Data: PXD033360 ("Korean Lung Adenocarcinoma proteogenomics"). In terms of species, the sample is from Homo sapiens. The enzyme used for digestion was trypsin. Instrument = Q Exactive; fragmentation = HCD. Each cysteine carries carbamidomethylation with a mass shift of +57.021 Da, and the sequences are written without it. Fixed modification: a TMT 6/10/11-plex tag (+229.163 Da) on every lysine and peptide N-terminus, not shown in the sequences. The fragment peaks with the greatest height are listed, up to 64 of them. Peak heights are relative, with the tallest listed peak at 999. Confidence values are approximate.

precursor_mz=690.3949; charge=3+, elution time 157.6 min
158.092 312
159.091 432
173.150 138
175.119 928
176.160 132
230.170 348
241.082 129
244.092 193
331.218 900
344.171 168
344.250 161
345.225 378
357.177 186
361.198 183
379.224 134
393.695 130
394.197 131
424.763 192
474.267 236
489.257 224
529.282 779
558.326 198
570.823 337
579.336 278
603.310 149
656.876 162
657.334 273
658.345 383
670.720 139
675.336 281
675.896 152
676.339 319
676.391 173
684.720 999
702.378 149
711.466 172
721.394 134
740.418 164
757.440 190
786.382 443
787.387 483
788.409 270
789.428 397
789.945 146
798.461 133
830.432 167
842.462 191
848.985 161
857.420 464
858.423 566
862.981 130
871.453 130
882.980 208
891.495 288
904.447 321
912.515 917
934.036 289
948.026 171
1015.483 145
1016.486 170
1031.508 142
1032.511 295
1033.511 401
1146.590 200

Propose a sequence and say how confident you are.
1. RLEEMLRPLVEEGLR (confidence 99%)

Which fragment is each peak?
684.720 = precursor-NH3^3, 175.119 = y1, 912.515 = y8, 345.225 = y3, 230.170 = cleaved tag, 570.823 = b7-NH3^2, 158.092 = y1-NH3, 891.495 = b13^2, 579.336 = b7^2, 474.267 = y4, 882.980 = b13-NH3^2, 842.462 = y14^2, 757.440 = b4, 676.391 = b9-NH3^2 M+1, 948.026 = b14^2, 740.418 = b4-NH3, 656.876 = y11^2, 675.896 = b9-NH3^2, 603.310 = y5, 702.378 = y6, 789.945 = b11-NH3^2, 721.394 = y12^2, 379.224 = b4^2, 798.461 = b11^2, 871.453 = b5-NH3, 862.981 = b12^2